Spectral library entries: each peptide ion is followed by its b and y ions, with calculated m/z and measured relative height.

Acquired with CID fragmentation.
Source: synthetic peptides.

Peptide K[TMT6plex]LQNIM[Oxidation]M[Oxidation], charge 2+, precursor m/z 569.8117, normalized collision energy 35
826.535:999 (b5)
313.089:629 (y2)
487.289:410 (b6^2)
599.408:230 (b3)
540.216:200 (y4)
973.570:200 (b6)
471.349:190 (b2)
426.173:150 (y3)
713.451:150 (b4)
668.274:130 (y5)
413.771:50 (b5^2)
166.053:20 (y1)

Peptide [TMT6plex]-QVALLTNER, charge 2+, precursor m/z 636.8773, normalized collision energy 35
915.526:999 (y8)
816.457:919 (y7)
358.229:829 (b1)
528.334:759 (b3)
754.502:639 (b5)
1098.636:639 (b8)
457.297:400 (b2)
641.418:390 (b4)
745.420:350 (y6)
855.550:310 (b6)
519.252:190 (y4)
969.593:130 (b7)
632.336:110 (y5)
458.267:70 (y8^2)
304.162:50 (y2)
418.204:50 (y3)
316.672:40 (y5^2)

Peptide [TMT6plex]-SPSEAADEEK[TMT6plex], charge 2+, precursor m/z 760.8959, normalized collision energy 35
634.361:999 (y3)
887.431:999 (b7)
1204.589:819 (y9)
891.462:420 (y6)
505.318:410 (y2)
376.276:360 (y1)
630.330:350 (b4)
317.202:330 (b1)
701.367:260 (b5)
1145.516:230 (b9)
602.798:210 (y9^2)
1016.473:210 (b8)
820.425:190 (y5)
749.388:170 (y4)
501.287:100 (b3)
772.404:90 (b6)
1020.505:70 (y7)
1107.537:60 (y8)
446.235:30 (y6^2)
554.272:20 (y8^2)
414.255:10 (b2)

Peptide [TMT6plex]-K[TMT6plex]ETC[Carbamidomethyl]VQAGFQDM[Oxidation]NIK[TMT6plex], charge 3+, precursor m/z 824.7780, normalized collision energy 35
638.360:999 (b7^2)
666.871:916 (b8^2)
603.403:874 (y3)
602.842:791 (b6^2)
740.405:791 (b9^2)
861.948:791 (b11^2)
376.276:541 (y1)
489.360:458 (y2)
750.438:333 (y4)
865.465:333 (y5)
992.487:291 (b13^2)
993.524:291 (y6)
1049.029:291 (b14^2)
1204.676:291 (b6)
1197.614:250 (y8)
1076.617:208 (b5)
538.812:166 (b5^2)
935.466:166 (b12^2)
1275.713:166 (b7)
1268.651:125 (y9)
1332.735:125 (b8)
358.739:83 (b2^2)
977.549:83 (b4)
1140.592:83 (y7)
1479.803:83 (b9)
570.800:42 (y7^2)
587.428:42 (b1)
716.471:42 (b2)

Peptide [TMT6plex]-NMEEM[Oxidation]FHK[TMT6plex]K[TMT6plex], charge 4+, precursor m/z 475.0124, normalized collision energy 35
435.800:999 (y3^2)
367.270:841 (y2^2)
509.334:683 (y4^2)
604.296:368 (b3)
290.869:263 (y3^3)
376.276:263 (y1)
388.904:263 (y5^3)
431.918:263 (y6^3)
733.534:263 (y2)
582.852:210 (y5^2)
339.892:158 (y4^3)
344.213:158 (b1)
507.925:105 (b8^3)
647.373:105 (y6^2)
880.374:53 (b5)

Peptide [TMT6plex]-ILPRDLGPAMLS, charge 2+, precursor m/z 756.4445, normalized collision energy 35
703.923:999 (b11^2)
647.381:959 (b10^2)
824.519:210 (b5)
1056.551:210 (y10)
581.861:190 (b9^2)
1169.635:190 (y11)
456.338:130 (b2)
343.254:120 (b1)
1293.755:80 (b10)
688.370:70 (y7)
546.342:50 (b8^2)
994.625:50 (b7)
1162.715:50 (b9)
497.816:40 (b7^2)
709.492:40 (b4)
937.603:40 (b6)
518.264:20 (y5)
585.321:20 (y11^2)
469.305:10 (b6^2)
528.779:10 (y10^2)
575.286:10 (y6)
959.498:10 (y9)

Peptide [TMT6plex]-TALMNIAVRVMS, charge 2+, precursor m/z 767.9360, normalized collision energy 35
715.415:999 (b11^2)
600.360:420 (b9^2)
649.894:320 (b10^2)
760.422:200 (b5)
1020.533:200 (y9)
944.544:160 (b7)
515.339:150 (b3)
873.507:150 (b6)
402.255:140 (b2)
662.365:130 (y6)
1204.654:130 (y11)
646.380:120 (b4)
889.492:120 (y8)
1043.612:110 (b8)
1133.617:110 (y10)
331.218:90 (b1)
591.328:80 (y5)
492.260:70 (y4)
775.449:50 (y7)
602.831:20 (y11^2)
331.686:10 (y6^2)
567.312:10 (y10^2)

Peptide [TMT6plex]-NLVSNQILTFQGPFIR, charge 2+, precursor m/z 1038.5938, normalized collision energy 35
998.583:999 (b7)
1520.822:888 (y13)
965.520:647 (y8)
1078.604:647 (y9)
885.499:611 (b6)
556.366:518 (b3)
457.297:481 (b2)
1111.667:481 (b8)
864.473:444 (y7)
1619.890:389 (y14)
1191.688:370 (y10)
1433.790:314 (y12)
344.213:296 (b1)
589.346:278 (y5)
1212.715:278 (b9)
643.398:259 (b4)
757.441:222 (b5)
717.404:185 (y6)
1487.842:185 (b11)
1319.747:166 (y11)
1732.974:166 (y15)
660.377:111 (y11^2)
1902.069:92 (b15)
532.324:74 (y4)
866.991:74 (y15^2)
1544.863:55 (b12)
539.806:37 (y9^2)
760.915:37 (y13^2)
810.449:37 (y14^2)
1359.783:37 (b10)

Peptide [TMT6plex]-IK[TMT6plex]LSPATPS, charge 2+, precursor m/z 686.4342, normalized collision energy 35
585.387:999 (b7^2)
534.863:280 (b6^2)
1169.766:180 (b7)
900.628:140 (b4)
450.818:120 (b4^2)
633.913:120 (b8^2)
1068.718:50 (b6)
203.103:40 (y2)
472.240:40 (y5)
559.272:40 (y6)
813.596:40 (b3)
1029.614:30 (y8)
304.150:20 (y3)
343.254:20 (b1)
499.344:20 (b5^2)
672.356:20 (y7)
700.512:20 (b2)

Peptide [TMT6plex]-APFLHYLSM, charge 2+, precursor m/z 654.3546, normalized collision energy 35
479.771:999 (b6^2)
536.313:769 (b7^2)
398.260:719 (b2)
579.829:310 (b8^2)
658.413:230 (b4)
795.471:200 (b5)
545.328:60 (b3)
301.207:50 (b1)
513.238:40 (y4)
958.535:40 (b6)
237.090:20 (y2)
1007.502:20 (y8)
1071.619:20 (b7)
350.174:10 (y3)
763.381:10 (y6)

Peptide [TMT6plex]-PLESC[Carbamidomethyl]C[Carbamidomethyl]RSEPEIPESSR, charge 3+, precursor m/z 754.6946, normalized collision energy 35
787.861:999 (b11^2)
914.458:869 (y8)
674.813:699 (b9^2)
957.450:559 (b14^2)
844.403:500 (b12^2)
847.367:500 (y14^2)
723.836:450 (y12^2)
688.362:420 (y6)
575.278:290 (y5)
1044.482:290 (b16^2)
569.350:260 (b3)
349.183:200 (y3)
566.776:170 (b7^2)
1043.500:170 (y9)
610.292:140 (b8^2)
1130.532:110 (y10)
656.382:100 (b4)
440.307:90 (b2)
816.412:90 (b5)
911.888:90 (y15^2)
1000.966:80 (b15^2)
643.820:70 (y11^2)
968.430:70 (y16^2)
892.929:50 (b13^2)
457.733:40 (y8^2)
565.770:40 (y10^2)
817.405:40 (y7)
976.443:40 (b6)
1132.544:40 (b7)
344.685:20 (y6^2)
478.226:20 (y4)
803.851:20 (y13^2)
1348.619:20 (b9)
1687.798:20 (b12)
288.143:10 (y5^2)

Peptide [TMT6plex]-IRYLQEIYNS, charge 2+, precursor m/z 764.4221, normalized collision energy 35
711.901:999 (b9^2)
654.879:789 (b8^2)
573.348:290 (b7^2)
516.806:280 (b6^2)
1145.688:150 (b7)
1032.604:110 (b6)
1308.751:60 (b8)
452.284:30 (b5^2)
499.355:30 (b2)
662.419:30 (b3)
903.561:30 (b5)
775.503:20 (b4)
1185.590:20 (y9)
343.254:10 (b1)
625.283:10 (y5)

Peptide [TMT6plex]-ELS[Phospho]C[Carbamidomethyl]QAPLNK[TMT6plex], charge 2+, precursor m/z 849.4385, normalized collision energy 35
700.456:999 (y4)
771.493:709 (y5)
998.422:529 (b6)
1059.582:509 (y7)
376.276:470 (y1)
927.384:210 (b5)
359.213:170 (b1)
472.297:160 (b2)
490.319:130 (y2)
1322.601:120 (b9)
899.551:100 (y6)
1226.580:100 (y8)
1208.558:90 (b8)
1339.664:50 (y9)
639.295:40 (b3)
386.250:30 (y5^2)
603.403:30 (y3)
670.336:30 (y9^2)
530.295:20 (y7^2)
450.279:10 (y6^2)
1095.474:10 (b7)

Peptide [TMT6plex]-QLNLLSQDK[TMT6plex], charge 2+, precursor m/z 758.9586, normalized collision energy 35
376.276:999 (y1)
1141.641:859 (b8)
706.393:569 (y4)
811.524:420 (b5)
698.440:390 (b4)
1159.688:370 (y8)
819.477:350 (y5)
358.229:340 (b1)
585.356:310 (b3)
1046.604:300 (y7)
471.313:200 (b2)
932.561:180 (y6)
491.303:150 (y2)
619.361:140 (y3)
898.556:120 (b6)
1026.615:80 (b7)